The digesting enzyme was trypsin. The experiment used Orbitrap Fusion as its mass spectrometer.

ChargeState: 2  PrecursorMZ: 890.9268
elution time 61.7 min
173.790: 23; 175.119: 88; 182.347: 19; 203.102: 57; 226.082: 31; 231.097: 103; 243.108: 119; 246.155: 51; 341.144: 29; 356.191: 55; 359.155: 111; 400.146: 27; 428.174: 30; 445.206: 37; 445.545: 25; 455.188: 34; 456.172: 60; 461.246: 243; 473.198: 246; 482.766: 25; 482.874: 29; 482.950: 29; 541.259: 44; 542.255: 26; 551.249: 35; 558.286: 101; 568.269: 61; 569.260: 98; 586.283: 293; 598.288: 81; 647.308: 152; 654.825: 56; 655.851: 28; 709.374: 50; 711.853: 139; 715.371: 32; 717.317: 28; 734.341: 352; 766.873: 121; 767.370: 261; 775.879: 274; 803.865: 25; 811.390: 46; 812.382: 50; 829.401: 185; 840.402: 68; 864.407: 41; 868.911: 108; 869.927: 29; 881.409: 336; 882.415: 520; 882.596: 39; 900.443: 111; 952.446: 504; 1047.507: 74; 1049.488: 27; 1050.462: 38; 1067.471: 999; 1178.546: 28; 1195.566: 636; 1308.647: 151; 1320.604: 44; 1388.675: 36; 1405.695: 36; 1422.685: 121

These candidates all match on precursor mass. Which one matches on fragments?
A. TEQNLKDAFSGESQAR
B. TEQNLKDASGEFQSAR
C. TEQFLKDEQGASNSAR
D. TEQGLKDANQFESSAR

A, peptide TEQNLKDAFSGESQAR. Count the b and y ions that match: 25 for A, 22 for B, 9 for C and 9 for D.

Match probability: 99%
Fragment assignments: {"175.119": "y1", "246.155": "y2", "461.246": "y4", "647.308": "y6", "734.341": "y7", "881.409": "y8", "952.446": "y9", "1067.471": "y10", "1195.566": "y11", "598.288": "y11++", "1308.647": "y12", "654.825": "y12++", "1422.685": "y13", "711.853": "y13++", "775.879": "y14++", "840.402": "y15++", "231.097": "b2", "359.155": "b3", "473.198": "b4", "586.283": "b5", "829.401": "b7", "900.443": "b8", "1047.507": "b9", "1320.604": "b12", "803.865": "b15++", "717.317": "y7-NH3", "1178.546": "y11-NH3", "766.873": "y14-H2O++", "767.370": "y14-NH3++", "341.144": "b3-H2O", "455.188": "b4-H2O", "456.172": "b4-NH3", "568.269": "b5-H2O", "569.260": "b5-NH3", "811.390": "b7-H2O", "812.382": "b7-NH3", "203.102": "a2", "445.206": "a4", "558.286": "a5", "882.415": "parent-NH3++", "243.108": "int QN", "356.191": "int QNL"}